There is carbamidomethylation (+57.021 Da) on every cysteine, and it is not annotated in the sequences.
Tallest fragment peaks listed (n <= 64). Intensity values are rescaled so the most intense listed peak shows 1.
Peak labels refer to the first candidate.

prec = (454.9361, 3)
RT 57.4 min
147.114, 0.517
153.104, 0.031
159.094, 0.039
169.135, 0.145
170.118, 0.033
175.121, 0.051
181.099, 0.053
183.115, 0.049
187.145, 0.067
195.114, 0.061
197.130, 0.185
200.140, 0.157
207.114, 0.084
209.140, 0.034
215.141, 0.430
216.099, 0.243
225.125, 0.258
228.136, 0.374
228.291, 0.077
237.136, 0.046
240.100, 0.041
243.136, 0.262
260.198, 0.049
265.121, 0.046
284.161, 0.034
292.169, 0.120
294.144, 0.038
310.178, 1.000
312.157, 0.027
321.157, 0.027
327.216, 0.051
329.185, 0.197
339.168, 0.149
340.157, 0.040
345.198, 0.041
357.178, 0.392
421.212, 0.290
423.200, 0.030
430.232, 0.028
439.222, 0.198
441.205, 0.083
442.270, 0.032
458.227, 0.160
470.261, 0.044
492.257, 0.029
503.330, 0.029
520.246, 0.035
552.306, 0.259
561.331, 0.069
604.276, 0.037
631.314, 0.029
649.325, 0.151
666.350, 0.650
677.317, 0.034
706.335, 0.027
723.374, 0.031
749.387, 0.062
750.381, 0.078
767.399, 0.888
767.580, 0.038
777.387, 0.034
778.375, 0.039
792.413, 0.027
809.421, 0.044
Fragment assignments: 147.114 y1; 552.306 b10²⁺; 561.331 b5; 327.216 b3; 260.198 y2; 345.198 b6²⁺
Peptide candidates:
1. RGIPHQVSLDIK [90%]
Modifications: none | Precursor mass error: +6.3 ppm | Intensity explained: 11% | Bonds covered: 5 of 11 | Source protein: Transmembrane trafficking protein (Q1HQA9) | Residues: 102-113 | Organism: Bombyx mori | Order not shown by the fragments: R1-I3, P4-H5, V7-D10

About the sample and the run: Organism(s): Bombyx mori. Sample conditions: material: whole animal; time: egg, freshly laid (white); stage: egg. Proteins were digested with trypsin. Which instrument and fragmentation? Orbitrap Exploris 480 and HCD.